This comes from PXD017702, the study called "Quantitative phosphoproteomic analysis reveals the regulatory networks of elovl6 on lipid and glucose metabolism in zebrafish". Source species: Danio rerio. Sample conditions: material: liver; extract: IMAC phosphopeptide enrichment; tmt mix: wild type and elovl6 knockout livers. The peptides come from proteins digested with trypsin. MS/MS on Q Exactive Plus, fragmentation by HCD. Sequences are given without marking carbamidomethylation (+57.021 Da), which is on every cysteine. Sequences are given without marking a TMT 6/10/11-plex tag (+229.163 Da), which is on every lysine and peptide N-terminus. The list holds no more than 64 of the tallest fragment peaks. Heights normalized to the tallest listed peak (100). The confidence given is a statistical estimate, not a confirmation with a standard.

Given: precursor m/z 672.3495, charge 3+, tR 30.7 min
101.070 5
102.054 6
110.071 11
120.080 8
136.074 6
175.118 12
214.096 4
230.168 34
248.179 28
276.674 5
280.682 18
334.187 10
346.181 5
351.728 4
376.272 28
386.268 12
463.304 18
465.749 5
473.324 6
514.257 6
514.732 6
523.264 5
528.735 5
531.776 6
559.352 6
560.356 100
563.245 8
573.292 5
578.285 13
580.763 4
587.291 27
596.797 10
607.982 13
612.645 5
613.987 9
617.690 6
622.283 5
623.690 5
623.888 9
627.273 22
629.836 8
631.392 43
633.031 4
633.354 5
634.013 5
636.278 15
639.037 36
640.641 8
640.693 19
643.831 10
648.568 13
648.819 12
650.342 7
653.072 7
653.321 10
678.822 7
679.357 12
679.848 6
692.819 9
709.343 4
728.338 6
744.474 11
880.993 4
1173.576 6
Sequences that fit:
* RPS[+79.9663]DSGFSQIAPSK: 98%
Error: -1.2 ppm | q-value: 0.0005 | Protein match: SH3 domain-containing protein 19 isoform X1 (sh3d19, A0A8M3B087) | Precursor neutral mass: 2014.027 Da | Residues the ladder does not order: P2-F7, S8-Q9
Interpreted peaks:
immonium Q 101.070
immonium F 120.080
whole tag 230.168
b3-H3PO4 2+ 276.674
y3 2+ 280.682
b4-H3PO4 2+ 334.187
y1 376.272
b1 386.268
y2 463.304
b8-H3PO4 2+ 523.264
b7 2+ 528.735
y3 560.356
b8-H2O 2+ 563.245
b9-H3PO4 2+ 587.291
b9-H2O 2+ 627.273
y4 631.392
b9 2+ 636.278
b10-H3PO4 2+ 643.831
b11-H3PO4 2+ 679.357
b10 2+ 692.819
b11 2+ 728.338
y5 744.474
b9-H3PO4 1173.576